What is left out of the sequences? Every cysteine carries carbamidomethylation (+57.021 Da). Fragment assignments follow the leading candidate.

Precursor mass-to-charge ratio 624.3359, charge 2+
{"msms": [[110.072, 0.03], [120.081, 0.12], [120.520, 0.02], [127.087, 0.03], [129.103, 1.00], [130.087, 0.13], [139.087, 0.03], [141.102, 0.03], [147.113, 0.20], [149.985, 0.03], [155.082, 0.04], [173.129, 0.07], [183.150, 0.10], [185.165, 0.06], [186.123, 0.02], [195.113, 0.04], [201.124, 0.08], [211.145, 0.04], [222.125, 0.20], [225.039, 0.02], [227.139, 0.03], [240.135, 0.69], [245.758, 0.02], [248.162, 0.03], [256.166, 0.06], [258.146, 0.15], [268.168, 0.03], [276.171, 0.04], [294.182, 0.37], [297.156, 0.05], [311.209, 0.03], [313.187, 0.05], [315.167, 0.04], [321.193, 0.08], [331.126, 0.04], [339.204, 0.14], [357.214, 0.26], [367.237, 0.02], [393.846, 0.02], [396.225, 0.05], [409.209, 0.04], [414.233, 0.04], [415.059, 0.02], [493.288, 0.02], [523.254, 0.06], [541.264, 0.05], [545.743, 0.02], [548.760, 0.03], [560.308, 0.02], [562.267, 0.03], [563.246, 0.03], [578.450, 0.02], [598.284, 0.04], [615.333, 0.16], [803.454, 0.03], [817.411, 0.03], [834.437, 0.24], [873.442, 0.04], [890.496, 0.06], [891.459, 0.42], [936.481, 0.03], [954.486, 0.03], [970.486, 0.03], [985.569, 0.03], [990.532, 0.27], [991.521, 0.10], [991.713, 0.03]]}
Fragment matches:
147.11	y1+ +K
294.18	y2+ +F
409.21	y3+ +D
523.25	y4+ +N
834.44	y7+ +PLT
891.46	y8+ +G
990.53	y9+ +V
258.15	b2+ +EK
357.21	b3+ +V
414.23	b4+ +G
954.49	b9+
129.10	y1-H2O+
130.09	y1-NH3+
276.17	y2-H2O+
817.41	y7-NH3+
873.44	y8-H2O+
240.14	b2-H2O+
339.20	b3-H2O+
396.23	b4-H2O+
936.48	b9-H2O+
615.33	precursor-H2O++
127.09	GP-CO internal
155.08	GP internal
183.15	PL-CO internal
211.15	PL internal
268.17	GPL internal
331.13	TND internal
367.24	VGPL internal
541.26	PLTND internal
120.08	imm(F)
Candidate sequences:
#1 EKVGPLTNDFK: 99%
Mods: none; Calculated monoisotopic mass: 1246.6558 Da; Precursor mass error: +1.2 ppm; Explained intensity: 76%; Bonds covered: 7 of 10; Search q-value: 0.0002; Source protein: Apolipoprotein A-I (APOA1, B5XBH3); Residues: 225-235; Protein's organism: Salmo salar; Order not fixed by the main ion series: E1-K2, P5-T7

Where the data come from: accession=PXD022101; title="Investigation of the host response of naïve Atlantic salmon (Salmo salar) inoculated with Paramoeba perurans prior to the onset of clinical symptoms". The biological material was derived from Salmo salar. Experimental condition: material: blood serum. Proteins were digested with trypsin. Instrument used: Q Exactive. Fragmentation used: HCD.